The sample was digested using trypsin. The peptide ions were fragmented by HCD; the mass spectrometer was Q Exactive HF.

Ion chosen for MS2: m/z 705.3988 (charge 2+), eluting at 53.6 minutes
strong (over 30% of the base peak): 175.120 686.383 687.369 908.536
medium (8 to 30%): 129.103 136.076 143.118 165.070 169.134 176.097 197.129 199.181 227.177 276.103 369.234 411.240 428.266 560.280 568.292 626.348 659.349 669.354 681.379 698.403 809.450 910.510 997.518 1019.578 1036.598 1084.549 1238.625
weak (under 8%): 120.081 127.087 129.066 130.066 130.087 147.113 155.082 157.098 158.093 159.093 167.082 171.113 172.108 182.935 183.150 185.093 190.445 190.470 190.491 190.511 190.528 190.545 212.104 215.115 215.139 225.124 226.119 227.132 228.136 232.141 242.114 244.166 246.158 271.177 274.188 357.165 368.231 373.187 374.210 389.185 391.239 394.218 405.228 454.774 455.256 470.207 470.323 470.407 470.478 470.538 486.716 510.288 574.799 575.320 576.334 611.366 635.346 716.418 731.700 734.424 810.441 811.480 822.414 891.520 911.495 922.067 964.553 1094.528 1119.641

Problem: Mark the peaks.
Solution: 175.120 y1 +R, 274.188 y2 +V, 611.366 y5 +SIH, 698.403 y6 +S, 811.480 y7 +L, 908.536 y8 +P, 454.774 y8(2+), 1036.598 y9 +Q, 227.177 b2 +LL, 374.210 b3 +M[+15.9949], 158.093 y1-17, 394.218 y3-17, 681.379 y6-17, 891.520 y8-17, 1019.578 y9-17, 510.288 y9-17(2+), 199.181 a2, 389.185 int. LM[+15.9949]Q

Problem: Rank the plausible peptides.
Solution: LLM[+15.9949]QPLSSIHVR [90%]

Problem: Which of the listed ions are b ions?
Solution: b2 and b3.